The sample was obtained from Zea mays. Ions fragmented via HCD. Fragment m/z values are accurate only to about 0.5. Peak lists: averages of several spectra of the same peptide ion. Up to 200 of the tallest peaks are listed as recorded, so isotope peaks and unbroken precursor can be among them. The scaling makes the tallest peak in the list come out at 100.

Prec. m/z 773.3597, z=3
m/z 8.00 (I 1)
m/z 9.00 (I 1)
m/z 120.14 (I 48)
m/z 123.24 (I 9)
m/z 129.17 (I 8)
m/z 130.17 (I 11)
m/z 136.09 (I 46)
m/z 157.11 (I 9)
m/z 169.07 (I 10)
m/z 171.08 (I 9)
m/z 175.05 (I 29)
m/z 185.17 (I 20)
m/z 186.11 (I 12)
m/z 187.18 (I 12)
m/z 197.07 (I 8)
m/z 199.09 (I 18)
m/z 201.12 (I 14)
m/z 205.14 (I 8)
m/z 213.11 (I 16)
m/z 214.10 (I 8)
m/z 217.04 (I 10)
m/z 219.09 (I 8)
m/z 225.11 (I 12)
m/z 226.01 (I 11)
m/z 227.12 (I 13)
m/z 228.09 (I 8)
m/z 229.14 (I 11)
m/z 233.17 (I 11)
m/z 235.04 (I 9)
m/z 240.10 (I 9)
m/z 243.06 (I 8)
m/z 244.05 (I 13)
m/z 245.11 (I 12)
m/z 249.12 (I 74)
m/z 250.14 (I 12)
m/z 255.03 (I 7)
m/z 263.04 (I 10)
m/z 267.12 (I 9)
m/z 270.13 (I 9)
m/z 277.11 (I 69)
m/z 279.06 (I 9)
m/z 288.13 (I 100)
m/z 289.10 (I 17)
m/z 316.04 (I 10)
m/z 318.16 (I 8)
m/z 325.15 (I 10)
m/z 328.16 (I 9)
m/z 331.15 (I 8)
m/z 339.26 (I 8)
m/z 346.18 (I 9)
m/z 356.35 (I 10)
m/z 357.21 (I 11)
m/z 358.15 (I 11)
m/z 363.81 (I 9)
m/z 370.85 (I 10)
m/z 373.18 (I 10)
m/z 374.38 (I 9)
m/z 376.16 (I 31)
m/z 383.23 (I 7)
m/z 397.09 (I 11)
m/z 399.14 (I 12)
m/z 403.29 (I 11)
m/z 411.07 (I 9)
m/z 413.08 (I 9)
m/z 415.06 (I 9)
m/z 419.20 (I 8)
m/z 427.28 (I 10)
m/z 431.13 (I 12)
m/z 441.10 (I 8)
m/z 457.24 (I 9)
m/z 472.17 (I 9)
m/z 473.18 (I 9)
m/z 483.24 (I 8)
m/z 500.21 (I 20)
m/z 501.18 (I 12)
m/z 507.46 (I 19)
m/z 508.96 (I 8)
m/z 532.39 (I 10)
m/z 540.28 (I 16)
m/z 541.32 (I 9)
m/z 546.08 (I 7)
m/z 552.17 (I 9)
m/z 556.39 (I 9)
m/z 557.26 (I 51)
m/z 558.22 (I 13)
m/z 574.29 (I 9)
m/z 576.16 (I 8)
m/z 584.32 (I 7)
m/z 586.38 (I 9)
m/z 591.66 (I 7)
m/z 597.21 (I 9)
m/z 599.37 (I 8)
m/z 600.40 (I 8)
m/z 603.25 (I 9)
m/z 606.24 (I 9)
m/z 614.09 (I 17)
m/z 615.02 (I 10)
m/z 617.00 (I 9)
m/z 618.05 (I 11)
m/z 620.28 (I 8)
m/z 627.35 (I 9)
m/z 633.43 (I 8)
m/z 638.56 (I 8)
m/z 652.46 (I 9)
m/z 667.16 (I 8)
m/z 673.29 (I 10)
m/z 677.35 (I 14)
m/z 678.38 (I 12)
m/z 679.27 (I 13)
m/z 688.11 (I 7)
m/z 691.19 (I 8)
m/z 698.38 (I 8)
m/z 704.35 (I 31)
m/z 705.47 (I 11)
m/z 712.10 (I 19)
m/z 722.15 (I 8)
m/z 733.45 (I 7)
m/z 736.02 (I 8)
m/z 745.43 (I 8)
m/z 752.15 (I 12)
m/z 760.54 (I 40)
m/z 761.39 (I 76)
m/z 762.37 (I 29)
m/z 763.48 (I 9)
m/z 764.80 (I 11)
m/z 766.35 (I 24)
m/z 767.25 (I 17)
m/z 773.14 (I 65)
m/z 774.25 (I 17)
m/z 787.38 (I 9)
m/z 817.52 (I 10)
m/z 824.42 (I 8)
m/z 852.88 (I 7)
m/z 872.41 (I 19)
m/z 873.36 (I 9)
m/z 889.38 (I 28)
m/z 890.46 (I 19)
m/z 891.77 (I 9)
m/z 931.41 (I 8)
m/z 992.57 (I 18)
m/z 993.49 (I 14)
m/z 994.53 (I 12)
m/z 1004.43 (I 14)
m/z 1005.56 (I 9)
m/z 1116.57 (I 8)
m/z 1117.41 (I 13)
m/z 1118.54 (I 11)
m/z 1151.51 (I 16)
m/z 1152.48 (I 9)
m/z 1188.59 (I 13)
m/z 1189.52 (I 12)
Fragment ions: y1 (175.05), y2 (288.13), y4 (500.21), y5 (557.26), y6 (704.35), y7 (761.39), y8 (889.38), y9 (1004.43), y10 (1151.51), b2 (277.11), b3 (376.16), b6 (733.45), b10^2 (584.32), y2-18 (270.13), y4-17 (483.24), a2 (249.12), y8-17 or b15-18^2 (872.41), immonium F (120.14), immonium Y (136.09), y5+i (558.22), y6+i (705.47), y7+i (762.37), y8+i (890.46), y9+i (1005.56), y10+i (1152.48)
ID: YLVLDEADTM(ox)FDQGFGPDIR
Confidence: confident, 99%
Runners-up: none in contention
Molecular formula: C103H152N24O35S; Theoretical neutral mass: 2317.0573 Da; Intensity explained: 36%